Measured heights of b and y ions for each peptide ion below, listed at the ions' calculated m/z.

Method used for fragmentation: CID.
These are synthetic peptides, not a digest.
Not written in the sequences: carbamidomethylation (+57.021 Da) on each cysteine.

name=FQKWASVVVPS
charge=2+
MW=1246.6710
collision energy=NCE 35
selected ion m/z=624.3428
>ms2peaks
[203.103, 33] [y2]
[276.134, 2] [b2]
[302.171, 7] [y3]
[331.176, 1] [b5(2+)]
[401.239, 2] [y4]
[404.229, 2] [b3]
[424.227, 1] [b7(2+)]
[473.761, 3] [b8(2+)]
[486.779, 1] [y9(2+)]
[500.308, 2] [y5]
[523.295, 10] [b9(2+)]
[571.821, 5] [b10(2+)]
[587.340, 4] [y6]
[590.309, 1] [b4]
[658.377, 1] [y7]
[661.346, 5] [b5]
[748.378, 2] [b6]
[844.456, 1] [y8]
[847.446, 8] [b7]
[946.515, 18] [b8]
[972.551, 4] [y9]
[1045.583, 100] [b9]
[1100.610, 1] [y10]
[1142.636, 1] [b10]

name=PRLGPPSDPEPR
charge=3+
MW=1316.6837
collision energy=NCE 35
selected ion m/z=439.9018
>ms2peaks
[127.584, 1] [b2(2+)]
[175.119, 4] [y1]
[184.126, 1] [b3(2+)]
[201.111, 2] [y3(2+)]
[212.637, 1] [b4(2+)]
[249.637, 32] [y4(2+)]
[254.161, 4] [b2]
[261.163, 6] [b5(2+)]
[272.172, 20] [y2]
[307.151, 7] [y5(2+)]
[309.690, 10] [b6(2+)]
[353.206, 11] [b7(2+)]
[367.245, 3] [b3]
[410.719, 100] [b8(2+)]
[424.267, 8] [b4]
[447.719, 2] [y8(2+)]
[459.246, 1] [b9(2+)]
[476.230, 1] [y9(2+)]
[498.267, 63] [y4]
[521.319, 2] [b5]
[523.767, 12] [b10(2+)]
[532.772, 2] [y10(2+)]
[610.823, 1] [y11(2+)]
[613.294, 10] [y5]
[618.372, 1] [b6]
[700.326, 5] [y6]
[705.404, 4] [b7]
[797.379, 4] [y7]
[820.431, 10] [b8]
[894.432, 1] [y8]
[917.484, 1] [b9]

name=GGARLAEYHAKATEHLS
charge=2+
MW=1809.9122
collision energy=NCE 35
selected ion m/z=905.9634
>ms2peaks
[342.188, 1] [b4]
[356.193, 2] [y3]
[455.272, 1] [b5]
[478.241, 1] [b9(2+)]
[485.235, 1] [y4]
[497.259, 1] [y9(2+)]
[513.759, 1] [b10(2+)]
[526.310, 2] [b6]
[586.283, 2] [y5]
[613.325, 9] [b12(2+)]
[643.312, 1] [y11(2+)]
[655.352, 8] [b7]
[657.320, 4] [y6]
[663.849, 1] [b13(2+)]
[728.371, 4] [b14(2+)]
[735.373, 1] [y13(2+)]
[785.415, 4] [y7]
[796.900, 18] [b15(2+)]
[813.423, 2] [y14(2+)]
[818.416, 5] [b8]
[848.942, 1] [y15(2+)]
[853.442, 100] [b16(2+)]
[856.452, 4] [y8]
[877.453, 1] [y16(2+)]
[955.474, 7] [b9]
[993.511, 2] [y9]
[1026.512, 8] [b10]
[1154.607, 12] [b11]
[1156.575, 5] [y10]
[1225.644, 5] [b12]
[1285.617, 1] [y11]
[1326.691, 1] [b13]
[1356.654, 1] [y12]
[1455.734, 7] [b14]
[1469.738, 1] [y13]

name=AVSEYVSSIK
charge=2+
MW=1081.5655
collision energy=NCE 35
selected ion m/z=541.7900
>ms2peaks
[171.113, 13] [b2]
[258.145, 3] [b3]
[260.197, 1] [y2]
[267.168, 1] [y5(2+)]
[347.229, 10] [y3]
[348.700, 1] [y6(2+)]
[387.187, 4] [b4]
[413.221, 1] [y7(2+)]
[434.261, 17] [y4]
[456.737, 23] [y8(2+)]
[506.271, 3] [y9(2+)]
[533.329, 81] [y5]
[550.251, 3] [b5]
[649.319, 10] [b6]
[696.393, 18] [y6]
[736.351, 7] [b7]
[823.383, 1] [b8]
[825.435, 8] [y7]
[912.467, 100] [y8]
[936.467, 2] [b9]
[1011.536, 1] [y9]

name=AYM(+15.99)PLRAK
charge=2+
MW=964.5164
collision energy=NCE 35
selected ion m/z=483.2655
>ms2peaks
[147.113, 4] [y1]
[218.150, 2] [y2]
[235.108, 9] [b2]
[244.171, 4] [y4(2+)]
[292.698, 1] [y5(2+)]
[366.215, 62] [y6(2+)]
[374.251, 5] [y3]
[382.143, 14] [b3]
[410.213, 3] [b7(2+)]
[447.747, 12] [y7(2+)]
[479.196, 1] [b4]
[487.335, 1] [y4]
[584.388, 100] [y5]
[592.280, 3] [b5]
[731.423, 20] [y6]
[748.381, 4] [b6]
[819.418, 12] [b7]

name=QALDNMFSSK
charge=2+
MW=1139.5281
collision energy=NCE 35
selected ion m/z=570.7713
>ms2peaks
[200.103, 5] [b2]
[234.145, 12] [y2]
[300.147, 3] [y5(2+)]
[313.187, 7] [b3]
[321.177, 51] [y3]
[357.168, 2] [y6(2+)]
[414.681, 2] [y7(2+)]
[428.214, 4] [b4]
[468.245, 54] [y4]
[471.223, 37] [y8(2+)]
[506.742, 2] [y9(2+)]
[542.257, 100] [b5]
[599.286, 27] [y5]
[673.297, 2] [b6]
[713.329, 43] [y6]
[820.366, 2] [b7]
[828.356, 50] [y7]
[907.398, 1] [b8]
[941.440, 31] [y8]
[994.430, 3] [b9]
[1012.477, 5] [y9]

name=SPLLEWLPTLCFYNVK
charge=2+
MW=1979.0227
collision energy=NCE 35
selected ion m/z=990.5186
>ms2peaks
[298.176, 2] [b3]
[360.224, 1] [y3]
[411.260, 3] [b4]
[523.287, 4] [y4]
[540.303, 13] [b5]
[571.289, 1] [y9(2+)]
[670.356, 4] [y5]
[720.871, 1] [y11(2+)]
[726.382, 23] [b6]
[785.392, 1] [y12(2+)]
[830.387, 12] [y6]
[839.466, 65] [b7]
[898.476, 3] [y14(2+)]
[936.519, 2] [b8]
[943.471, 2] [y7]
[947.003, 2] [y15(2+)]
[1037.567, 2] [b9]
[1044.518, 3] [y8]
[1141.571, 100] [y9]
[1150.651, 6] [b10]
[1254.655, 20] [y10]
[1310.681, 2] [b11]
[1440.734, 11] [y11]
[1457.750, 2] [b12]
[1569.777, 4] [y12]
[1620.813, 1] [b13]
[1682.861, 1] [y13]
[1734.856, 1] [b14]
[1833.924, 1] [b15]

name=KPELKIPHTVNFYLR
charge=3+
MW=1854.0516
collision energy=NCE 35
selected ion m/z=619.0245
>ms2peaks
[175.119, 1] [y1]
[178.102, 1] [b3(2+)]
[226.137, 8] [y3(2+)]
[226.155, 8] [b2]
[234.644, 1] [b4(2+)]
[288.203, 4] [y2]
[355.198, 5] [b3]
[355.234, 5] [b6(2+)]
[451.266, 6] [y3]
[456.751, 2] [y7(2+)]
[468.282, 10] [b4]
[472.290, 17] [b8(2+)]
[522.814, 9] [b9(2+)]
[525.280, 6] [y8(2+)]
[572.348, 11] [b10(2+)]
[573.806, 20] [y9(2+)]
[596.377, 13] [b5]
[598.335, 14] [y4]
[629.369, 2] [b11(2+)]
[630.348, 3] [y10(2+)]
[694.396, 9] [y11(2+)]
[702.904, 5] [b12(2+)]
[709.461, 13] [b6]
[712.378, 23] [y5]
[750.938, 24] [y12(2+)]
[784.435, 13] [b13(2+)]
[806.513, 23] [b7]
[811.446, 28] [y6]
[815.459, 38] [y13(2+)]
[840.977, 7] [b14(2+)]
[863.986, 100] [y14(2+)]
[912.494, 31] [y7]
[943.572, 2] [b8]
[1044.620, 1] [b9]
[1049.553, 4] [y8]
[1146.605, 28] [y9]
[1259.690, 3] [y10]
[1387.784, 1] [y11]

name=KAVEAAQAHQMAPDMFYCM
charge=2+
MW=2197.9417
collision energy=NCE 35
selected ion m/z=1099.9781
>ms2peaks
[310.089, 1] [y2]
[428.250, 2] [b4]
[473.152, 6] [y3]
[499.287, 2] [b5]
[570.325, 5] [b6]
[583.293, 1] [b11(2+)]
[620.221, 4] [y4]
[667.338, 2] [b13(2+)]
[698.383, 5] [b7]
[715.772, 1] [y11(2+)]
[724.851, 5] [b14(2+)]
[751.261, 9] [y5]
[751.290, 9] [y12(2+)]
[769.420, 9] [b8]
[790.371, 9] [b15(2+)]
[815.319, 2] [y13(2+)]
[863.906, 23] [b16(2+)]
[866.288, 1] [y6]
[886.357, 1] [y15(2+)]
[906.479, 17] [b9]
[945.437, 53] [b17(2+)]
[963.341, 77] [y7]
[1000.412, 2] [y17(2+)]
[1025.453, 51] [b18(2+)]
[1034.378, 46] [y8]
[1034.538, 46] [b10]
[1165.418, 37] [y9]
[1165.578, 37] [b11]
[1236.615, 100] [b12]
[1293.477, 6] [y10]
[1333.668, 3] [b13]
[1430.536, 12] [y11]
[1448.695, 17] [b14]
[1501.573, 7] [y12]
[1579.736, 12] [b15]
[1629.632, 3] [y13]
[1700.669, 5] [y14]
[1726.804, 12] [b16]
[1771.706, 4] [y15]
[1889.867, 5] [b17]
[1900.749, 1] [y16]
[1999.817, 1] [y17]

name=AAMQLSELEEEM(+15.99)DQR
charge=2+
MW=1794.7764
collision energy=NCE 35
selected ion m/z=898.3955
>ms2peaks
[274.122, 1] [b3]
[303.178, 13] [y2]
[402.181, 7] [b4]
[418.204, 19] [y3]
[515.265, 25] [b5]
[533.229, 1] [y8(2+)]
[565.240, 35] [y4]
[597.751, 1] [y9(2+)]
[602.297, 11] [b6]
[641.267, 1] [y10(2+)]
[694.282, 65] [y5]
[731.339, 29] [b7]
[761.838, 25] [y12(2+)]
[823.325, 100] [y6]
[827.358, 47] [y13(2+)]
[844.423, 55] [b8]
[862.877, 2] [y14(2+)]
[952.368, 99] [y7]
[973.466, 54] [b9]
[1065.452, 80] [y8]
[1102.509, 39] [b10]
[1194.494, 42] [y9]
[1231.551, 23] [b11]
[1281.526, 95] [y10]
[1378.587, 25] [b12]
[1394.610, 27] [y11]
[1493.613, 16] [b13]
[1522.669, 2] [y12]
[1621.672, 14] [b14]